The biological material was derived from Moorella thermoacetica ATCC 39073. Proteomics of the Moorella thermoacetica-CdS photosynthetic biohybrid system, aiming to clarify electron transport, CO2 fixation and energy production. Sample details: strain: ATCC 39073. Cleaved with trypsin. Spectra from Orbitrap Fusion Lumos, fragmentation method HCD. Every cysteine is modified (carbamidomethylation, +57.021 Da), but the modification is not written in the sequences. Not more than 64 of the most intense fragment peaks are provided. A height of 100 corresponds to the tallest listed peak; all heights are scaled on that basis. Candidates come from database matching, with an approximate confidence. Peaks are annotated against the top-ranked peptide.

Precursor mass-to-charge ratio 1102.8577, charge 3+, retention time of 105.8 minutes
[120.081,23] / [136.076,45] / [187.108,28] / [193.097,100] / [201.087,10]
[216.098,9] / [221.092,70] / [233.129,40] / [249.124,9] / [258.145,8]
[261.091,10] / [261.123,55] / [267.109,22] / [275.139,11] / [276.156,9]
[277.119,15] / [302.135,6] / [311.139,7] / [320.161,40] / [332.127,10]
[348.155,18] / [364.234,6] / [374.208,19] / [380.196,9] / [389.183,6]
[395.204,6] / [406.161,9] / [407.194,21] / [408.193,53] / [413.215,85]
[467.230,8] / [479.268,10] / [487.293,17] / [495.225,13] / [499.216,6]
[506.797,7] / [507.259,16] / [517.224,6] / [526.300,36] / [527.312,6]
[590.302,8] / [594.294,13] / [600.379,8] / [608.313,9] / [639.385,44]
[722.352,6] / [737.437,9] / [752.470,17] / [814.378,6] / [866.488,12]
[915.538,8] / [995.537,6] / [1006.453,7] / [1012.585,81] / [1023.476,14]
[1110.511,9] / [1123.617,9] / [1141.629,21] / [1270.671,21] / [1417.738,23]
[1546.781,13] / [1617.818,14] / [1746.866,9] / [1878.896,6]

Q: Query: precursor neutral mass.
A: 3305.551 Da. Working: subtract the proton mass 1.00728 from the m/z, then multiply by 3.

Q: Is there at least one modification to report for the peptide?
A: No, nothing to report.

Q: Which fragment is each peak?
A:
imm(F)	120.081
imm(Y)	136.076
int VS	187.108
a_2	193.097
int EA	201.087
int TN	216.098
b_2	221.092
int PY-CO	233.129
int EF-CO	249.124
y_2-H2O	258.145
int ME	261.091
int PY	261.123
int HE	267.109
y_2	276.156
int EF	277.119
int TEA	302.135
int YF	311.139
b_3	320.161
int EAM	332.127
int SPY	348.155
int LIH	364.234
int PYI	374.208
int IHE	380.196
b_4-H2O	389.183
y_3-H2O	395.204
int EFE	406.161
b_4	407.194
int PYF	408.193
y_3	413.215
int PYIL	487.293
int SPYF	495.225
y_8++	506.797
int PYFV	507.259
y_4	526.300
int PYILI	600.379
int PYFVT	608.313
y_5	639.385
int PYFVTN	722.352
int PYILIH	737.437
y_6	752.470
b_7	814.378
y_7	915.538
y_8	1012.585
y_9-H2O	1123.617
y_9	1141.629
y_10	1270.671
y_11	1417.738
y_12	1546.781
y_13	1617.818
y_14	1746.866

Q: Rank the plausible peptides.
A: GYVSPYFVTNTEAMEAEFEEPYILIHEK
ID confidence: confident

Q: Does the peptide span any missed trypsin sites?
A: None were missed.